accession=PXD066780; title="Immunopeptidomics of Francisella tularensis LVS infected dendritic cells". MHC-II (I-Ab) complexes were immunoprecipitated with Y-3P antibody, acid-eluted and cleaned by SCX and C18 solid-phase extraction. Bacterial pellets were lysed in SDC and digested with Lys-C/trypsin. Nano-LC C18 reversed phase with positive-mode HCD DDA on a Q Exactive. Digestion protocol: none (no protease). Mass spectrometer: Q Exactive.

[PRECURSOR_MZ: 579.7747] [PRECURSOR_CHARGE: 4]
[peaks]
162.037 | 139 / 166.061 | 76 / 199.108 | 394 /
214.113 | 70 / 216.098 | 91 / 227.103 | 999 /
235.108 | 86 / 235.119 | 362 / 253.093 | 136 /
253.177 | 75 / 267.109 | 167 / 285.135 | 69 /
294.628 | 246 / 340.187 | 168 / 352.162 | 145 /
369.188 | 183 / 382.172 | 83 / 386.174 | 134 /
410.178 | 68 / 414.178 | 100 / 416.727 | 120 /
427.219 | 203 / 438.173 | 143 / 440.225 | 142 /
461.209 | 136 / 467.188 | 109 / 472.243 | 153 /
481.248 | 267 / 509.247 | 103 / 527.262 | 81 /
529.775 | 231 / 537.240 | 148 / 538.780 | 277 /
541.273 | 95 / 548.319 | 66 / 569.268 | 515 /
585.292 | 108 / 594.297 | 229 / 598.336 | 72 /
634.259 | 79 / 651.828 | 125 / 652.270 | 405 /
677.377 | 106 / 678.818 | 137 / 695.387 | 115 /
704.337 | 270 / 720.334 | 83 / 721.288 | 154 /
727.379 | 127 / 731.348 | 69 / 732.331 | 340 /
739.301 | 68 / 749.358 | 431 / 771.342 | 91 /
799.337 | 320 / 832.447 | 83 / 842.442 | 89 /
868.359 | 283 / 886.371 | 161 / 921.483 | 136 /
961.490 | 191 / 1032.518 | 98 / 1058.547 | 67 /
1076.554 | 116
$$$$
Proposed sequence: GQDHVDFSQPEPHTVLFHEP
Estimated confidence: 90%
PTMs: none | Formula: C104H146N28O33 | Precursor error: +3.9 ppm | Explained intensity: 46% | Cleavages seen: 9 of 19 | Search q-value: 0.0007 | Organism: Mus musculus | Precursor neutral mass: 2315.070 Da | Residues the ladder does not order: G1-H4, P10-E11, P12-H13, T14-F17, H18-P20
Peak assignments: 227.103 is y2-H2O, 352.162 is int(DHV), 382.172 is y3, 410.178 is a4, 414.178 is int(FHE), 438.173 is b4, 467.188 is int(DHVD), 481.248 is y8-H2O^2+, 509.247 is a5, 527.262 is int(LFHE), 529.775 is y9-H2O^2+, 537.240 is b5, 538.780 is y9^2+, 548.319 is int(PHTVL), 594.297 is y10-H2O^2+, 634.259 is b6-H2O, 651.828 is y11^2+, 652.270 is b6, 695.387 is int(PHTVLF), 771.342 is a7, 799.337 is b7, 842.442 is y7, 868.359 is b8-H2O, 886.371 is b8, 961.490 is y8-H2O, 1058.547 is y9-H2O, 1076.554 is y9